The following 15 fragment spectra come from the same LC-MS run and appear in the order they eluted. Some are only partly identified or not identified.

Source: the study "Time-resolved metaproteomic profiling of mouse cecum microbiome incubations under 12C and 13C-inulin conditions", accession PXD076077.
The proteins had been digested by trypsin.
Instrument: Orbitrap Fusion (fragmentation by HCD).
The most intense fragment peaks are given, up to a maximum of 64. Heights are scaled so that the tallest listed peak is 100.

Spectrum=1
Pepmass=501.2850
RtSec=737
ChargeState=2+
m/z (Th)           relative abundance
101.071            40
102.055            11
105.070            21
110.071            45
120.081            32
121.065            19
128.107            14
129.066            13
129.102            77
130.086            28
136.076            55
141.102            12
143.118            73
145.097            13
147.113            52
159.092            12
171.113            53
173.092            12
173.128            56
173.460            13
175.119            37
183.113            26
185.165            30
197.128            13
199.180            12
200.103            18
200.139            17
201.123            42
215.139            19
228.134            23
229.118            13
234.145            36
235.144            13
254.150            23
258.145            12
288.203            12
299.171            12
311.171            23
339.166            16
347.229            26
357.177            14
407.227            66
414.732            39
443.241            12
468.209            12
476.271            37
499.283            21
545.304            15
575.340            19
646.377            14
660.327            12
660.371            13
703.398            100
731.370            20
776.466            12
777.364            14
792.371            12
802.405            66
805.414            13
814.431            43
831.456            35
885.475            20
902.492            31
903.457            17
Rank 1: GIGQAVSELK, probability 90%
Theoretical neutral mass: 1000.5553 Da | Mass error: +0.1 ppm | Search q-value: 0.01 | Order not fixed by the main ion series: G1-I2, S7-L9
Ion assignments: y1 (147.113); y4 (476.271); y5 (575.340); y6 (646.377); y8 (831.456); b2 (171.113); b3 (228.134); y1-H2O (129.102); y1-NH3 (130.086); y8-NH3 (814.431); y8-H2O²⁺ (407.227); b4-NH3 (339.166); a2 (143.118); a3 (200.139); internal-AVS (258.145); internal-IGQ (299.171); immonium Q (101.071); immonium E (102.055)

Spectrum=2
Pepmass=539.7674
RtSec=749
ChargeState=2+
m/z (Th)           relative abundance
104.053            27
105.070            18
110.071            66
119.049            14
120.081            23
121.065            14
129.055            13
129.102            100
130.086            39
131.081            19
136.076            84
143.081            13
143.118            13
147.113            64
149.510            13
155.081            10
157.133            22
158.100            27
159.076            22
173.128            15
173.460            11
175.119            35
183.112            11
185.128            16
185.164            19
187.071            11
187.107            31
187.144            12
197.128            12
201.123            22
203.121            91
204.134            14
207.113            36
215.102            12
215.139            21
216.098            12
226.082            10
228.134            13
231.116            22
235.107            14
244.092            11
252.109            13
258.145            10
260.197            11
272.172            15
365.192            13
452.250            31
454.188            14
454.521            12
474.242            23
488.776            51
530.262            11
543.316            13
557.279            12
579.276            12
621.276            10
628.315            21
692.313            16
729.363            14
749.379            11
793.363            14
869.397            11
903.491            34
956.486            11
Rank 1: unknown

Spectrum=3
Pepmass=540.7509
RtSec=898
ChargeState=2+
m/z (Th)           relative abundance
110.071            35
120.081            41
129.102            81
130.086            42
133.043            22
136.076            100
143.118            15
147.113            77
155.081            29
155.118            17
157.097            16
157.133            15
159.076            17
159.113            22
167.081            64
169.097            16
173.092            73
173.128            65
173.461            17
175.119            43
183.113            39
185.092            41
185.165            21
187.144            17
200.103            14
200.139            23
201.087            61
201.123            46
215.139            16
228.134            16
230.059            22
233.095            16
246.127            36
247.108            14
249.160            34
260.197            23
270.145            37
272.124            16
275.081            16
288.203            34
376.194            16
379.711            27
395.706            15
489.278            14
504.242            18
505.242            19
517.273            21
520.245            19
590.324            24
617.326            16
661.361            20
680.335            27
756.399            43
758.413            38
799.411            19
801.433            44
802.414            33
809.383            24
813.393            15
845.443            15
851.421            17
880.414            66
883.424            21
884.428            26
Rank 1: AEAEYNDLR, probability 95%
Theoretical neutral mass: 1079.4884 Da | Mass error: -1.0 ppm | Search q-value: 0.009 | Order not fixed by the main ion series: A1-E2, N6-D7
Ion assignments: y1 (175.119); y2 (288.203); y4 (517.273); y5 (680.335); y6 (809.383); y7 (880.414); b2 (201.087); b3 (272.124); a2 (173.092); immonium Y (136.076)

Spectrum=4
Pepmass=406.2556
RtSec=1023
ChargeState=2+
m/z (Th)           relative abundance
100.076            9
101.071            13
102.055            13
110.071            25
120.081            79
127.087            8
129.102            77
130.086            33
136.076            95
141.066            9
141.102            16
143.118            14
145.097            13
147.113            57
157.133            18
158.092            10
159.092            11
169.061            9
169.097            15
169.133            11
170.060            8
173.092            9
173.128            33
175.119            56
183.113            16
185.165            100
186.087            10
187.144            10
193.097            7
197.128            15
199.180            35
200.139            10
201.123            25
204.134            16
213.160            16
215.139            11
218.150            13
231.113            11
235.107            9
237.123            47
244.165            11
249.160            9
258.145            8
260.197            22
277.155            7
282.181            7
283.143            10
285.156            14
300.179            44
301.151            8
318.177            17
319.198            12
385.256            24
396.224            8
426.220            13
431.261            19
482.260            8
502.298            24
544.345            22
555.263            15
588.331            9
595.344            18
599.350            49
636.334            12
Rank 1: VIPALNGK, probability 95%
Theoretical neutral mass: 810.4963 Da | Mass error: +0.4 ppm | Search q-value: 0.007 | Order not fixed by the main ion series: V1-I2
Ion assignments: y1 (147.113); y2 (204.134); y3 (318.177); y4 (431.261); y5 (502.298); y6 (599.350); y6²⁺ (300.179); b2 (213.160); y1-H2O (129.102); y1-NH3 (130.086); y3-NH3 (301.151); a2 (185.165); internal-IPA (282.181); internal-LNG (285.156); internal-PALN (396.224)

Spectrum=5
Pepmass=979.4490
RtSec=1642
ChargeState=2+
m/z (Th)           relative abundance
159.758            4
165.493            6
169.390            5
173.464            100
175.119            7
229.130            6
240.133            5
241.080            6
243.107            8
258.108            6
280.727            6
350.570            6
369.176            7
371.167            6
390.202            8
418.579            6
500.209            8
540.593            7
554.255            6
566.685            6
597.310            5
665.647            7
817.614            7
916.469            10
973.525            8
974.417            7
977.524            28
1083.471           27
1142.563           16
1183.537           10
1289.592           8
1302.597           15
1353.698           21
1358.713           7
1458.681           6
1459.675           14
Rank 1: NQQEGVC[Carbamidomethyl]PEGSIDNSPVK, probability 90%
Theoretical neutral mass: 1956.8847 Da | Mass error: -0.6 ppm | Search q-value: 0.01 | Order not fixed by the main ion series: N1-Q2, G5-V6, P8-E9, G10-K18
Ion assignments: y9 (916.469); y11 (1142.563); y12 (1302.597); y14 (1458.681); b2 (243.107); b3 (371.167); b4 (500.209)

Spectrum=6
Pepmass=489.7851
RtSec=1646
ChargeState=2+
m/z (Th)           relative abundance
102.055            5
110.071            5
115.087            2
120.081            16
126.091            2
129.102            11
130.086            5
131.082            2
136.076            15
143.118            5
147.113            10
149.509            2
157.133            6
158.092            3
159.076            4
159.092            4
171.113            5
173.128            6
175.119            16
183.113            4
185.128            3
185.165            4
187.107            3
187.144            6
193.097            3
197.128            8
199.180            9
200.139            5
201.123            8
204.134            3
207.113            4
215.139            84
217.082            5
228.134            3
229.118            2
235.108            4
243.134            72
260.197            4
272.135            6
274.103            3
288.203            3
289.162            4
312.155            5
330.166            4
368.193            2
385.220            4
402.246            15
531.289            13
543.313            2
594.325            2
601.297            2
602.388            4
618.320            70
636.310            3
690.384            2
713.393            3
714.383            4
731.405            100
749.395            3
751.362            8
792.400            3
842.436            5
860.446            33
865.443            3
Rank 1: no confident match

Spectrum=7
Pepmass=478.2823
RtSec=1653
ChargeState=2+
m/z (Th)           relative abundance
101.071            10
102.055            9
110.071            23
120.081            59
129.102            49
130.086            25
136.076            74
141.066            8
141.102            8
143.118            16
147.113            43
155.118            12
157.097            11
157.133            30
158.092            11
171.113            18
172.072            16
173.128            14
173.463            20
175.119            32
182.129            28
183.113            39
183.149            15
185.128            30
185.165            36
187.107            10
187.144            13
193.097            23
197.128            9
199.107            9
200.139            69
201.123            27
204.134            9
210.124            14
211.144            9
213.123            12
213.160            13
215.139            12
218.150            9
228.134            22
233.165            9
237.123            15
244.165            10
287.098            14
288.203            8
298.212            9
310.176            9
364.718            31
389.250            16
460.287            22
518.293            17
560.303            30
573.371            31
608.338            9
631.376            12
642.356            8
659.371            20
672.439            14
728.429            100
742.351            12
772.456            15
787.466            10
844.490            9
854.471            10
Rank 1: QVPLELTR, probability 80%
Ion assignments: y1 (175.119); y3 (389.250); y4 (518.293); y5 (631.376); y6 (728.429); y6²⁺ (364.718); b2 (228.134); y1-NH3 (158.092); b2-H2O (210.124); a1 (101.071); a2 (200.139); immonium E (102.055)

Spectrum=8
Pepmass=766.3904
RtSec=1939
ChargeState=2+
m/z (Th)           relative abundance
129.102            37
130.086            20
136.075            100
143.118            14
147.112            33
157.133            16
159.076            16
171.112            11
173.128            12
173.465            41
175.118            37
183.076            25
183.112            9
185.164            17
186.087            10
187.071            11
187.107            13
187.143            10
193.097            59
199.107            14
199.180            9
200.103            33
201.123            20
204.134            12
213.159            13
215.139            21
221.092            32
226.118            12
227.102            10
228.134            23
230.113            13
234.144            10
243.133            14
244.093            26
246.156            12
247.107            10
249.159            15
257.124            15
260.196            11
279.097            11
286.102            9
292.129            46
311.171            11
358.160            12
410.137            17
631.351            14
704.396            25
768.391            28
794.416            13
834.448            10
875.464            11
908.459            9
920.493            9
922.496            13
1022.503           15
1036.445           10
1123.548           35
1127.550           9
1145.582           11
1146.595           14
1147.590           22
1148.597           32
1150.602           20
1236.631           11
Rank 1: not identified

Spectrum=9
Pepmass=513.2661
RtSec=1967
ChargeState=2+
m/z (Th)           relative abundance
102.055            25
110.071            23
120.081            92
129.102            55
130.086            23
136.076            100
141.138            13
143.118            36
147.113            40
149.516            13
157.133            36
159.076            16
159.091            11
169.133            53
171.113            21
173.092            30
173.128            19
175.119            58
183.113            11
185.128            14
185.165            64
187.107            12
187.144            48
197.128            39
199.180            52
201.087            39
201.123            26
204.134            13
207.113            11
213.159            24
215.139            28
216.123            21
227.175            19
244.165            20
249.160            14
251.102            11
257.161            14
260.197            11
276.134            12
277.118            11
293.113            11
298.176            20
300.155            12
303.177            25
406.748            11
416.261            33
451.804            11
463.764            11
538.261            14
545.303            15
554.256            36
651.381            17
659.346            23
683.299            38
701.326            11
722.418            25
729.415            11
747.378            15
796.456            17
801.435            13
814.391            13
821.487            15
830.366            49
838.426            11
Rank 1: no confident match

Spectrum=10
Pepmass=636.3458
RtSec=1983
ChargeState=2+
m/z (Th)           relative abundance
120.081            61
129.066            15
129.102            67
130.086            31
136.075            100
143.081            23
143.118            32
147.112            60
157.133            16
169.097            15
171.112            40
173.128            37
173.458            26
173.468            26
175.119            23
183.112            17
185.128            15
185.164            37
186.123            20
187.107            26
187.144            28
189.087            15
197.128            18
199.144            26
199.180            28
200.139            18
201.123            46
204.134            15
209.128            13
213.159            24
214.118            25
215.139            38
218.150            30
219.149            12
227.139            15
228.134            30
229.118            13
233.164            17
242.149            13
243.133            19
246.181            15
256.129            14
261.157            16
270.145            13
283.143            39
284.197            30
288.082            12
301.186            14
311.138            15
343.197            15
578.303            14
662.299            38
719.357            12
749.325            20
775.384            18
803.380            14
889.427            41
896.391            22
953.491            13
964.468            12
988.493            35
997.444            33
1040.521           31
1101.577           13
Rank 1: VAIVNIGAEEEK, probability 95%
Theoretical neutral mass: 1270.6769 Da | Mass error: +0.1 ppm | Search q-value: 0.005 | Order not fixed by the main ion series: V1-A2, G7-E11
Ion assignments: y1 (147.112); y6 (662.299); y7 (775.384); y8 (889.427); y9 (988.493); y10 (1101.577); b2 (171.112); b3 (284.197); y1-H2O (129.102); y1-NH3 (130.086); y11-NH3²⁺ (578.303); a2 (143.118); internal-IGA (242.149)

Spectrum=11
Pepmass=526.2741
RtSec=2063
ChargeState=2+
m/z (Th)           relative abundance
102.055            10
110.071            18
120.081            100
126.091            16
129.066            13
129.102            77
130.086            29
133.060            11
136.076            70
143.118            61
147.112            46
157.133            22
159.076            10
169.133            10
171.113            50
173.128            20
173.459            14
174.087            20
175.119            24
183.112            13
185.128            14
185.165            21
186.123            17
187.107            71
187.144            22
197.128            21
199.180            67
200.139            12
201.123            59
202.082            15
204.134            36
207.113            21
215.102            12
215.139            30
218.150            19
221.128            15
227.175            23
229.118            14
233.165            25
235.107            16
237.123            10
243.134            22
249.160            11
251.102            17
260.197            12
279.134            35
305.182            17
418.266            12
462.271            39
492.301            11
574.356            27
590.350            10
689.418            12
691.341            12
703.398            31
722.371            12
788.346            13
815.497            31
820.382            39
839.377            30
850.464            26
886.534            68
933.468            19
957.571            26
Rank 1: NSFEGVLTGK, probability 98%
Theoretical neutral mass: 1050.5346 Da | Mass error: -0.9 ppm | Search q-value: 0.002 | Order not fixed by the main ion series: N1-S2, G5-V6
Ion assignments: y1 (147.112); y2 (204.134); y3 (305.182); y4 (418.266); y6 (574.356); y7 (703.398); y8 (850.464); b2 (202.082); y1-H2O (129.102); y1-NH3 (130.086); y2-H2O (186.123); y2-NH3 (187.107); a2 (174.087); immonium E (102.055); immonium F (120.081)

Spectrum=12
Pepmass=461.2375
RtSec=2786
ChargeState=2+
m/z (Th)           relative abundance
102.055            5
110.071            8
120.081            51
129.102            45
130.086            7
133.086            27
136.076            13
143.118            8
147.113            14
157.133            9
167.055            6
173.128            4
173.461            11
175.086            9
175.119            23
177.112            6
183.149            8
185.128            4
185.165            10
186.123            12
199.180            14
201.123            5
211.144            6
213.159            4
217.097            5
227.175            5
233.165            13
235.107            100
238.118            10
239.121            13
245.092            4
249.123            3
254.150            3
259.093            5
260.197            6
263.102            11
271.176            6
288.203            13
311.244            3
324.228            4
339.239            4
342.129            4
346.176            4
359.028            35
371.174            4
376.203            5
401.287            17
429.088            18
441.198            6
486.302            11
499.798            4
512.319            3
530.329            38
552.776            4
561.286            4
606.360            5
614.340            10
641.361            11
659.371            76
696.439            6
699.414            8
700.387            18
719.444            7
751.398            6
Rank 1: DFEEILR, probability 90%
Theoretical neutral mass: 920.4603 Da | Mass error: +0.1 ppm | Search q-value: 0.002 | Order not fixed by the main ion series: D1-F2
Ion assignments: y1 (175.119); y2 (288.203); y3 (401.287); y4 (530.329); y5 (659.371); b2 (263.102); y2-NH3 (271.176); y4-H2O (512.319); y5-H2O (641.361); b2-H2O (245.092); a2 (235.107); internal-IL-CO (199.180); internal-IL (227.175); internal-EE (259.093); immonium E (102.055); immonium F (120.081)

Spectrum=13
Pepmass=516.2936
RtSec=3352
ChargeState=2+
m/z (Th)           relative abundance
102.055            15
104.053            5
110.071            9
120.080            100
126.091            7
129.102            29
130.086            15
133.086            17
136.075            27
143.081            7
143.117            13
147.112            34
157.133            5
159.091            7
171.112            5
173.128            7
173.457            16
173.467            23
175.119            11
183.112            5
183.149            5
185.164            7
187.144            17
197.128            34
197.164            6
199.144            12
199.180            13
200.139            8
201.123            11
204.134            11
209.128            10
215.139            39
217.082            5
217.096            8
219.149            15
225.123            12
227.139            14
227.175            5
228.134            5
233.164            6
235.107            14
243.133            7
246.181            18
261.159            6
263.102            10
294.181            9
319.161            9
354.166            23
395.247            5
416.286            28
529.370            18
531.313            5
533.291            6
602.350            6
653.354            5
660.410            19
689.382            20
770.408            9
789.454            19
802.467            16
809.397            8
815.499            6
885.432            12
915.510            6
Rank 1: ELEMLGLVK, probability 95%
Theoretical neutral mass: 1030.5733 Da | Mass error: -0.6 ppm | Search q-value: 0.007 | Order not fixed by the main ion series: E1-L2, G6-L7
Ion assignments: y1 (147.112); y2 (246.181); y4 (416.286); y5 (529.370); y6 (660.410); y7 (789.454); b2 (243.133); y1-H2O (129.102); y1-NH3 (130.086); b2-H2O (225.123); b3-H2O (354.166); a1 (102.055); a2 (215.139); immonium M (104.053)

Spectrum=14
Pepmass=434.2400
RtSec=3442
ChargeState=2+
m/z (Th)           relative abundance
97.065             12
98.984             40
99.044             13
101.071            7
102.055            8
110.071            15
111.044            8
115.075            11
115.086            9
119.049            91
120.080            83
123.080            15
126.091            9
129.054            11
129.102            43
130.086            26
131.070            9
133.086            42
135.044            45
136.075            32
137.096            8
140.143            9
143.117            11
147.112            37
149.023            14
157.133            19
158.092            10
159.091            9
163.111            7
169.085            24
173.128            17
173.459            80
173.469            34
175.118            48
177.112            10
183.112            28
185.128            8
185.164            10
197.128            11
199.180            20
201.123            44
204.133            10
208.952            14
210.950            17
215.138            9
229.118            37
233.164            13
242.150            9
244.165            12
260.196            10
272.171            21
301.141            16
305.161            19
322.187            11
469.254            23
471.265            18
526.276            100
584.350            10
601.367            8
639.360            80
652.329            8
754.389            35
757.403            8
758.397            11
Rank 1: LDIGFFR, probability 95%
Theoretical neutral mass: 866.4650 Da | Mass error: +0.5 ppm | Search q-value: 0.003 | Order not fixed by the main ion series: none
Ion assignments: y1 (175.118); y2 (322.187); y3 (469.254); y4 (526.276); y5 (639.360); y6 (754.389); b2 (229.118); y1-NH3 (158.092); y2-NH3 (305.161); a2 (201.123); immonium F (120.080)

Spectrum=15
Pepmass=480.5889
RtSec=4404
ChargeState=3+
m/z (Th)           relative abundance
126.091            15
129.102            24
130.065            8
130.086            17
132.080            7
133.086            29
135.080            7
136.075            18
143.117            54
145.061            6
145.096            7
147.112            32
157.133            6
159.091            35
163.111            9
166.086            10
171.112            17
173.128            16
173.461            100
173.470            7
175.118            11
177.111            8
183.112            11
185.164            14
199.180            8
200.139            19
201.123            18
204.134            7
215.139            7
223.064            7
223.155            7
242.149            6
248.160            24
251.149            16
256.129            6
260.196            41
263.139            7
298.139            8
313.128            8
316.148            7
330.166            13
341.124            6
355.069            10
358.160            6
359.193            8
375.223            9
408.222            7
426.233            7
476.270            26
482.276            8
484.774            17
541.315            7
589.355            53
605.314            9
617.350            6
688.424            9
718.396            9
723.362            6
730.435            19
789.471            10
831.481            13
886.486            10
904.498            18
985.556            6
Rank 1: DGWLHLLDIETK, probability 99%
Theoretical neutral mass: 1438.7456 Da | Mass error: -0.5 ppm | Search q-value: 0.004 | Order not fixed by the main ion series: D1-W3, D8-E10
Ion assignments: y1 (147.112); y2 (248.160); y5 (605.314); y6 (718.396); y7 (831.481); y8²⁺ (484.774); y9²⁺ (541.315); y1-H2O (129.102); y1-NH3 (130.086); y3-H2O (359.193); b3-H2O (341.124); a2 (145.061); internal-DIE (358.160); immonium W (159.091)